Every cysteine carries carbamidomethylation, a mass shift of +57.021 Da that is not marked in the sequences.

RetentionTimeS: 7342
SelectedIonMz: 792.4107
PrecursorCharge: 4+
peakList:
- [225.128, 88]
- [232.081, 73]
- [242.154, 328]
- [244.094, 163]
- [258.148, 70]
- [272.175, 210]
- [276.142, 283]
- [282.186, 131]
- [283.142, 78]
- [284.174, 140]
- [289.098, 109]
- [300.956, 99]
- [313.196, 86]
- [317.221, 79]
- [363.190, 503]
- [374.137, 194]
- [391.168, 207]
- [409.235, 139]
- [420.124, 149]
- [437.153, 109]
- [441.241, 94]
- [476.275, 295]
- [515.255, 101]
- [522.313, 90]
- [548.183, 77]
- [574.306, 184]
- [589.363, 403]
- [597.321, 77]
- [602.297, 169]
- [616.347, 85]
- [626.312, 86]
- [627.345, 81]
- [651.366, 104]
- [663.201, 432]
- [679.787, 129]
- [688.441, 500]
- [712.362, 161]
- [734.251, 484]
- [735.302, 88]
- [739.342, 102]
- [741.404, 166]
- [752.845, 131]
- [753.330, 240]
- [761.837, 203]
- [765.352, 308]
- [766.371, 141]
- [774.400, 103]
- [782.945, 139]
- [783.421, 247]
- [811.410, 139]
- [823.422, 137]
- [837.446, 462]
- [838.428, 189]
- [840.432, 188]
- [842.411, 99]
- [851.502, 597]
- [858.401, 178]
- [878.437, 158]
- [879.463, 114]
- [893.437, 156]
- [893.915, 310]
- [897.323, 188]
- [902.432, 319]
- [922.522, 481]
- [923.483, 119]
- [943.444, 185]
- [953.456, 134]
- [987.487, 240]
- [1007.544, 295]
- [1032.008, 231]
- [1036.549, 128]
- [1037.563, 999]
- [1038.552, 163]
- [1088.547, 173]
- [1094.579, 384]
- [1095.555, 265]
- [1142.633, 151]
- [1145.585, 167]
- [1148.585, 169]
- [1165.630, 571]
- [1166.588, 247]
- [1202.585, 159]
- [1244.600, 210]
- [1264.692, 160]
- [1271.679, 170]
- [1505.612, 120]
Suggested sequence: QGEEEVASHHEAAFPIAVVASGIWELHPR
Est. probability: 0.90
Competing matches: nothing close
Molecular formula: C142H212N40O43 | Calculated monoisotopic mass: 3165.5632 Da | Error: +15.9 ppm | Bonds covered: 11 of 28 | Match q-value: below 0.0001 | Protein: mRNA export factor GLE1 (GLE1, Q53GS7) | Residues whose order the peaks leave open: Q1-F14, P15-A17, G22-I23, P28-R29
What each peak is: 272.175 = y(2), 409.235 = y(3), 522.313 = y(4), 651.366 = y(5), 837.446 = y(6), 1007.544 = y(8), 1094.579 = y(9), 1165.630 = y(10), 1264.692 = y(11), 761.837 = b(14)²⁺, 902.432 = b(17)²⁺, 1148.585 = y(10)-NH3, 574.306 = y(10)-H2O²⁺, 679.787 = b(13)-NH3²⁺, 752.845 = b(14)-H2O²⁺, 753.330 = b(14)-NH3²⁺, 858.401 = b(16)-NH3²⁺, 893.437 = b(17)-H2O²⁺, 893.915 = b(17)-NH3²⁺, 943.444 = b(18)-NH3²⁺, 258.148 = VAS internal, 282.186 = PIA internal

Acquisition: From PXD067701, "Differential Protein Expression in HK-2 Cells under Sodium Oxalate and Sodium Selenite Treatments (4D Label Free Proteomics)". Species: Homo sapiens. Sample details: strain: HK-2; material: cells; treatment: sodium oxalate. Digestion was done with trypsin. Setup: Q Exactive, HCD.